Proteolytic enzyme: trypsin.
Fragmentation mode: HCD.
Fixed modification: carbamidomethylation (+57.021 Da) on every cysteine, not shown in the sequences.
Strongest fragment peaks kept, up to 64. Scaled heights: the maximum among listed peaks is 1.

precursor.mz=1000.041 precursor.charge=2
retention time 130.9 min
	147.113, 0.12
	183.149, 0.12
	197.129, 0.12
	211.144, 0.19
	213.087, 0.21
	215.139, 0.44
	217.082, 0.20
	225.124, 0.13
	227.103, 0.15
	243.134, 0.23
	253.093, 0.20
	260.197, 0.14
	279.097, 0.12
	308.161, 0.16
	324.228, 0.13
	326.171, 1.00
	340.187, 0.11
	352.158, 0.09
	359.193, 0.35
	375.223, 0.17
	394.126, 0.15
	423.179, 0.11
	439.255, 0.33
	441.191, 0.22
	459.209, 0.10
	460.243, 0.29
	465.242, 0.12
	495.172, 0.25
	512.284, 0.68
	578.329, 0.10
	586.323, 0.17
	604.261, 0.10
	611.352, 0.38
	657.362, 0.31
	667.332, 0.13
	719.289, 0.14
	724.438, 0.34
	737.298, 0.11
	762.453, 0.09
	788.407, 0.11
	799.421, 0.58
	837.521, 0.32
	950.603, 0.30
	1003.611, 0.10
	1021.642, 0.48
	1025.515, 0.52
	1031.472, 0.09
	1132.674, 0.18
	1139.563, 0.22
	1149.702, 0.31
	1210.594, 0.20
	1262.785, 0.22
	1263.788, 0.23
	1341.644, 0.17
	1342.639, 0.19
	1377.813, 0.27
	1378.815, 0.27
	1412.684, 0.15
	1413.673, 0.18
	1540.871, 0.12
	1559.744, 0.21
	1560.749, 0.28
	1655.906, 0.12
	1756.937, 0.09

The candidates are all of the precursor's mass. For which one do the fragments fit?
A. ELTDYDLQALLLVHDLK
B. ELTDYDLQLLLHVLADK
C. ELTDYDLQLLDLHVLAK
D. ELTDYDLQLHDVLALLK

Option A: ELTDYDLQALLLVHDLK. b and y ions matched in the spectrum: 18 for A, 11 for B, 11 for C and 12 for D.

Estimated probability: 99%
What each peak is: y1+ at 147.11, a2+ at 215.14, internal TD at 217.08, b2-H2O+ at 225.12, b2+ at 243.13, internal HD at 253.09, y2+ at 260.20, internal DY at 279.10, b3-H2O+ at 326.17, y3+ at 375.22, internal DYD at 394.13, b4+ at 459.21, internal TDYD at 495.17, y4+ at 512.28, b5-H2O+ at 604.26, y5+ at 611.35, b6-H2O+ at 719.29, y6+ at 724.44, b6+ at 737.30, y7+ at 837.52, y8+ at 950.60, y9+ at 1021.64, b9-H2O+ at 1031.47, y10-NH3+ at 1132.67, y10+ at 1149.70, y11+ at 1262.79, y11+ isotope at 1263.79, y12+ at 1377.81, y12+ isotope at 1378.82, y13+ at 1540.87, y14+ at 1655.91, y15+ at 1756.94
Probably mixed in: DPIIFAMANPEPEITPDK [z=2] - b2+ at 213.09, y3+ at 359.19, b4+ at 439.26, y4+ at 460.24, b5+ at 586.32, b6+ at 657.36, b7+ at 788.41, y7+ at 799.42, y9+ at 1025.52, y10+ at 1139.56, y11+ at 1210.59, y12+ at 1341.64, y13+ at 1412.68, y14+ at 1559.74